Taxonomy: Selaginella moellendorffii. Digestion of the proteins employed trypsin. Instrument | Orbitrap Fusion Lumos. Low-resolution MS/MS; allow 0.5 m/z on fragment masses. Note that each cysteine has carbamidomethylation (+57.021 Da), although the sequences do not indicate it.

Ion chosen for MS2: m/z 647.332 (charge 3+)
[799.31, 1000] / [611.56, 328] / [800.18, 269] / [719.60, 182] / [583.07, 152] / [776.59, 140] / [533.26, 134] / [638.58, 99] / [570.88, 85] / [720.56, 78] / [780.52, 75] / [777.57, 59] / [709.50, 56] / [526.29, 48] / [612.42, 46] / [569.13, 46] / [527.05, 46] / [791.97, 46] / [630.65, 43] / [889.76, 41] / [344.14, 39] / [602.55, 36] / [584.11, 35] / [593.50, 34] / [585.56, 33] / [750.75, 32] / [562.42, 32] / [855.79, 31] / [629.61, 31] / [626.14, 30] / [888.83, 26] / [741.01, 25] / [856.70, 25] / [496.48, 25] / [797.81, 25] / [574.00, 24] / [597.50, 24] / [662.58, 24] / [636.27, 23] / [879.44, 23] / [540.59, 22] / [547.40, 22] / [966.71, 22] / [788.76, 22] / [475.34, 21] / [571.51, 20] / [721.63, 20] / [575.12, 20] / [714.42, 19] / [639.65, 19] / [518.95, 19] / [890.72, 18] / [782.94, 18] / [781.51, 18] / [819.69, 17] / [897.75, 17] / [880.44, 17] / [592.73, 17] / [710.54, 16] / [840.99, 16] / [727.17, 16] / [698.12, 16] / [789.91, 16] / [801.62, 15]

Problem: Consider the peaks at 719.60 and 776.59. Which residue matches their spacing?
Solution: Gap of 56.99 observed, consistent with residue mass 57.02 for glycine (G).

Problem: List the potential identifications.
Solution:
- DDLPGGHVIM(+15.99)LGGDSLSLK (near certain, 99%)

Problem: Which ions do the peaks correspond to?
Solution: 533.26 y16+++, 547.40 y5, 570.88 y17+++, 583.07 b11++, 611.56 b12++, 662.58 y6, 719.60 y7, 720.56 y7 M+1, 741.01 b15++, 750.75 y15++, 776.59 y8, 777.57 y8 M+1, 799.31 y16++, 855.79 y17++, 889.76 y9, 890.72 y9 M+1

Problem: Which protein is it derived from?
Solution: 1-(5-phosphoribosyl)-5-[(5-phosphoribosylamino)methylideneamino] imidazole-4-carboxamide isomerase HISN3, chloroplastic (SELMODRAFT_121182, D8SNH5), residues 51 to 69; number of other genes with the same peptide: 1.

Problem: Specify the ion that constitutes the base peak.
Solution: m/z: 799.31 | Ion: y16++ | Description: the last 16 residues (PGGHVIMLGGDSLSLK), charge 2+

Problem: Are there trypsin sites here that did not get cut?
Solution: None.

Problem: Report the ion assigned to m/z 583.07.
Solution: m/z 583.07 corresponds to b11++, i.e. the first 11 residues (DDLPGGHVIML), charge 2+.